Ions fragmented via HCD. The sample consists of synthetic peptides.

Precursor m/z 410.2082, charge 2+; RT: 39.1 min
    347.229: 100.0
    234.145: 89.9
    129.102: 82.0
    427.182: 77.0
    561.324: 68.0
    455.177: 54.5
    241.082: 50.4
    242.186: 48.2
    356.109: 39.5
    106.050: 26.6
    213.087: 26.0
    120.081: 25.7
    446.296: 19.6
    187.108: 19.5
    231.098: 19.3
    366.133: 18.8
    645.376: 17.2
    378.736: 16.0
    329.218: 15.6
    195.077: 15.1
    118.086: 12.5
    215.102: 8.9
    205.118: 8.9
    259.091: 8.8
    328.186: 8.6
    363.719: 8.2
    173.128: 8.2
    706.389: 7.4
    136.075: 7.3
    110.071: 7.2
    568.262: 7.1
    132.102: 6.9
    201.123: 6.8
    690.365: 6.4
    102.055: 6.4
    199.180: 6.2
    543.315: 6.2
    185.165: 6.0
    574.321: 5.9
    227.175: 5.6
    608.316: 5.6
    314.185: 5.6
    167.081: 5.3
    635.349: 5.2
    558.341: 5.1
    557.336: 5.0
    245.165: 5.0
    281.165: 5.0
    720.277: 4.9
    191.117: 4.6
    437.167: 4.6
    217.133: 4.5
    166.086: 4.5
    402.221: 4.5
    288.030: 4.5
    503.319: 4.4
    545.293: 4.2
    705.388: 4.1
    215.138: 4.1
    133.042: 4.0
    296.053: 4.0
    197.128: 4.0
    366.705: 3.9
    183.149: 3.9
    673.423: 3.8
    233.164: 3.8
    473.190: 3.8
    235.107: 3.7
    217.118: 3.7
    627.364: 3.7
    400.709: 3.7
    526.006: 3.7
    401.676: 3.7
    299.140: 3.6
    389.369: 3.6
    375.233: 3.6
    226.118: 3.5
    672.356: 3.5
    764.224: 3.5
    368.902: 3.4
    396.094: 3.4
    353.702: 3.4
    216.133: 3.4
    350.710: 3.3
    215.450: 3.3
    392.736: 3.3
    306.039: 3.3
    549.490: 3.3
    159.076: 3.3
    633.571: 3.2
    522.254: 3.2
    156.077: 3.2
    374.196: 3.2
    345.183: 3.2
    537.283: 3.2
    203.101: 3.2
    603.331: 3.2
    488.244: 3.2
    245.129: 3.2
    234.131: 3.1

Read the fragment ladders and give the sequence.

In neutral form, the 2+ precursor at m/z 410.2082 has a mass of 818.402 Da.

y ladder from the C-terminus, baseline water + proton = 19.018:
y1 106.050: +87.032 = S
y2 234.145: +128.095 = K
y3 347.229: +113.084 = L/I
y4 446.296: +99.067 = V
y5 561.324: +115.028 = D
y6 690.365: +129.041 = E
Last y ion to MH+: 129.04 = E

b ions read from the N-terminal end; the starting point is a proton (1.007):
b2 259.091: +258.084 = perhaps E + E
b4 473.190: +214.099 = a gap that may be D + V (this step gives no order)
Mass difference, last b ion to MH+ minus H2O: 328.21 = an unread stretch

Peptide match EEDVLKS; calc. mass 818.402 Da. Caveat: nothing in these steps tells L from I.

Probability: 99%
Matched peaks: 106.05: y1 +S; 234.15: y2 +K; 347.23: y3 +L; 446.30: y4 +V; 561.32: y5 +D; 281.17: y5²⁺; 690.37: y6 +E; 259.09: b2 +EE; 473.19: b4 +DV; 216.13: y2-H2O; 217.12: y2-NH3; 329.22: y3-H2O; 215.14: y4-NH3²⁺; 543.32: y5-H2O; 672.36: y6-H2O; 241.08: b2-H2O; 356.11: b3-H2O; 455.18: b4-H2O; 568.26: b5-H2O; 102.06: a1; 231.10: a2; 187.11: internal DV-CO; 215.10: internal DV; 242.19: internal LK; 328.19: internal DVL